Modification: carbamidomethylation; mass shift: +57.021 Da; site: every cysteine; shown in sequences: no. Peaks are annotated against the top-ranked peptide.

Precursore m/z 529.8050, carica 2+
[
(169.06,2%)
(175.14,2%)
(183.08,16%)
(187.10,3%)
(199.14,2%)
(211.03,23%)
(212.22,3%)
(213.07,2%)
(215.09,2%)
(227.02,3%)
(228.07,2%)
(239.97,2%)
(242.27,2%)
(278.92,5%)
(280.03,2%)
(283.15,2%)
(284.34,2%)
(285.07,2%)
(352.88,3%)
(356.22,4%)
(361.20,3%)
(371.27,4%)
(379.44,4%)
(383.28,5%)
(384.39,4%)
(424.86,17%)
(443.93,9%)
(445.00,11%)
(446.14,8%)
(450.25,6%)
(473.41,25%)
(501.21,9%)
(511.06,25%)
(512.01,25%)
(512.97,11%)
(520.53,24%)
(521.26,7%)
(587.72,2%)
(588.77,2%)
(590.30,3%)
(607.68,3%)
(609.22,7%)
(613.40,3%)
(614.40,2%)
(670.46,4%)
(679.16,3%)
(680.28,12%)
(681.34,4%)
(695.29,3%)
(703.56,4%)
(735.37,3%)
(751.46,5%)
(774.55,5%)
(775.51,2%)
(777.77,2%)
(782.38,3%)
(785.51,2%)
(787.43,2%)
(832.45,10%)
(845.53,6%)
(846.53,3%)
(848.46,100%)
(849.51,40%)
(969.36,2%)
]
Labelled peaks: {"609.22": "y5", "680.28": "y6", "751.46": "y7", "848.46": "y8", "424.86": "y8++", "473.41": "y9++", "211.03": "b2", "450.25": "b5", "613.40": "b6", "361.20": "b4-H2O", "183.08": "a2", "520.53": "precursor-H2O++", "681.34": "y6 13C", "849.51": "y8 13C"}
Call: LPPAAYSALR
Assignment confidence: 99%
Also possible: -
PTMs: none
Chemical formula: C49H79N13O13
Residues the ladder does not order: S7-R10

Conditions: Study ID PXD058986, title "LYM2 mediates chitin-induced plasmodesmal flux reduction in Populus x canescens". Species: Populus tremula x Populus alba. Recorded for this sample: strain: INRA 717-1B4; material: leaf; extract: chitin bead affinity pull-down, SDS-PAGE gel slice in-gel tryptic digest. The peptides come from proteins digested with trypsin. Acquired on LTQ Orbitrap Velos. Fragment m/z values are accurate only to about 0.5.